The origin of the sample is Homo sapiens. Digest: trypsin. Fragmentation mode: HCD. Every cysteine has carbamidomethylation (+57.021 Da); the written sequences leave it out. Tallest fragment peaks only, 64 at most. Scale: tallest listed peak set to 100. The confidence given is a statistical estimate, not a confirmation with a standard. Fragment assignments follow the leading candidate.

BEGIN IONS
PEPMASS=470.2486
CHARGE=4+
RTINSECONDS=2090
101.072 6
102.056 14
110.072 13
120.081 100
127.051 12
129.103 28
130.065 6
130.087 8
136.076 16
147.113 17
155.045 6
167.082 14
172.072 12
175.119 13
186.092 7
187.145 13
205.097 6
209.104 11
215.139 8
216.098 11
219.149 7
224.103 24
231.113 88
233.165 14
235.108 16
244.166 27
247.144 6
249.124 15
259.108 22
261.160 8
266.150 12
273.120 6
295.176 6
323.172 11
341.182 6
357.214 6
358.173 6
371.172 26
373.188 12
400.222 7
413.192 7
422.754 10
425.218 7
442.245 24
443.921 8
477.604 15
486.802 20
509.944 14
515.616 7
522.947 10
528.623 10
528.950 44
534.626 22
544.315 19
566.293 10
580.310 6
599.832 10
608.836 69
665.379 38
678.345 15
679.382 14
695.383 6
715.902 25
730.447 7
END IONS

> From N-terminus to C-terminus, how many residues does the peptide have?
Its length is 16 residues.

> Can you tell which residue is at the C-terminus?
R = arginine.

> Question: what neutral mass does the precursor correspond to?
Neutral mass: 1876.965 Da; formula: (m/z − 1.00728) × 4.

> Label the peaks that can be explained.
  175.119 y1
  422.754 y7++
  486.802 y8++
  544.315 y9++
  608.836 y10++
  665.379 y11++
  443.921 y11+++
  715.902 y12++
  477.604 y12+++
  515.616 y13+++
  534.626 y14+++
  599.832 y10-H2O++
  259.108 b2-H2O
  102.056 a1
  249.124 a2
  273.120 int(GNT)
  120.081 F immonium

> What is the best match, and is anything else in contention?
EFGNTLEDKARELISR - very strong, 99%

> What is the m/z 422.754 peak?
m/z 422.754 is identified as y7++, representing the last 7 residues (ARELISR), charge 2+.